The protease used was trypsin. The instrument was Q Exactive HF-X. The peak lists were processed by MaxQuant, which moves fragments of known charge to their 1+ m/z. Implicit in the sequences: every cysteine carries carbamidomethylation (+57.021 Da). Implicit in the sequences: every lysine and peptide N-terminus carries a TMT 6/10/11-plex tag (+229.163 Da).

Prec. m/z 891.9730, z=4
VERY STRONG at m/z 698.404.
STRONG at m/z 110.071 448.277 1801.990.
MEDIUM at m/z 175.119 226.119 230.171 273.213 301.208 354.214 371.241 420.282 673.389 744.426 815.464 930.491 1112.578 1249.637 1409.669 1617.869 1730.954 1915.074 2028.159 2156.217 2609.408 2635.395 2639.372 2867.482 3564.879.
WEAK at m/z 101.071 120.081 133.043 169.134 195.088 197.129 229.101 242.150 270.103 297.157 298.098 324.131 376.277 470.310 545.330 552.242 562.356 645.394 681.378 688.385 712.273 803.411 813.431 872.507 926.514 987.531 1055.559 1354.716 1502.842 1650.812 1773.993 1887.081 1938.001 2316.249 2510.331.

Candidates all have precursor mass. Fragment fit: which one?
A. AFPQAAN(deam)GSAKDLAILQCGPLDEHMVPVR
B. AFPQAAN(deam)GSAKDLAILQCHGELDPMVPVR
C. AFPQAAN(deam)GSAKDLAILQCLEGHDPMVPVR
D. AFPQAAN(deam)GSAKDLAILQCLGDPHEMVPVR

Pick B, AFPQAAN(deam)GSAKDLAILQCHGELDPMVPVR.

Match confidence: 0.99
Fragment ions: 698.404 y6; 1801.990 b14; 448.277 b2; 110.071 immonium H; 230.171 intact tag; 1915.074 b15; 301.208 b1; 1617.869 b12; 1112.578 y10; 371.241 y3; 673.389 b4; 744.426 b5; 175.119 y1; 2867.482 b23; 354.214 y3-NH3; 3564.879 prec; 1249.637 y11; 930.491 b7; 2028.159 b16; 1730.954 b13; 815.464 b6; 420.282 a2; 2156.217 b17; 2639.372 b21; 273.213 a1; 226.119 internal PQ; 2635.395 y22; 1409.669 y12; 926.514 y8; 2510.331 b20; 813.431 y7; 298.098 internal CH; 101.071 immonium Q; 120.081 immonium F; 1773.993 a14; 1055.559 y9; 197.129 internal VP; 1887.081 a15; 297.157 internal PQA; 133.043 immonium C(cam); 169.134 internal VP-CO; 2316.249 b18; 229.101 internal PM; 242.150 internal LQ; 270.103 internal CH-CO; 195.088 internal HG; 470.310 y4; 1650.812 y14; 645.394 a4; 1502.842 b11; 545.330 b3; 681.378 y6-NH3; 324.131 internal HGE